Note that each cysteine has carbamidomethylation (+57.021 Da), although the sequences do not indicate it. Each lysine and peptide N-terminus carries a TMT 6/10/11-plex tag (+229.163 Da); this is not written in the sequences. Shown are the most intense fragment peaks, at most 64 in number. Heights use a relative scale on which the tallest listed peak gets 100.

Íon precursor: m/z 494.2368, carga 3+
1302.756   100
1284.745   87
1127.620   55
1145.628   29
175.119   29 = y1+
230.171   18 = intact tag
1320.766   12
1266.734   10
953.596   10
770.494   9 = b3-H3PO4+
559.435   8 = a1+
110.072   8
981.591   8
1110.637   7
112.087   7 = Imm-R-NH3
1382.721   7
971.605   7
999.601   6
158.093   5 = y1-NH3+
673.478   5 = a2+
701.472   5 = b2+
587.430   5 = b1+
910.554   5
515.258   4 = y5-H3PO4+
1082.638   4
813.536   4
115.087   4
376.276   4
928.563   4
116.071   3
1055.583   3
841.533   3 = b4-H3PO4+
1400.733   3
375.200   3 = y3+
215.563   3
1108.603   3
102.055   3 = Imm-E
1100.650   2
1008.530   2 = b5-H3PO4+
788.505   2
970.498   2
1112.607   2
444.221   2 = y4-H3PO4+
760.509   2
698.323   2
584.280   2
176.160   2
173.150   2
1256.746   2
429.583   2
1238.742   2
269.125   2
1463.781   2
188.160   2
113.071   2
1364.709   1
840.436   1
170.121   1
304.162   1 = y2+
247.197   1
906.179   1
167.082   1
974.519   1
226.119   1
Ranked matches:
- KNS[Phospho]AS[Phospho]AER | 99%
Modifications: phosphorylation on S3 and phosphorylation on S5; Elemental formula: C49[13C]8H101N15[15N]2O24P2; Monoisotopic mass: 1479.6890 Da; Explained intensity: 21%

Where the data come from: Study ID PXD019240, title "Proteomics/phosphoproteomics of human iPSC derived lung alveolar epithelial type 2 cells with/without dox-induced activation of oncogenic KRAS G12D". This one is from Homo sapiens. Sample conditions: strain: iPSC line with NKX2-1 GFP and SFTPC tdTomato reporters; material: iPSC-derived alveolar epithelial type 2 cells; genotype: doxycycline-inducible KRAS G12D in AAVS1; extract: phosphopeptide enrichment; tmt mix: doxycycline vs vehicle. The proteins underwent trypsin digestion. Source instrument: Q Exactive HF-X. Fragment m/z values are singly charged equivalents where a charge could be assigned, and as recorded otherwise.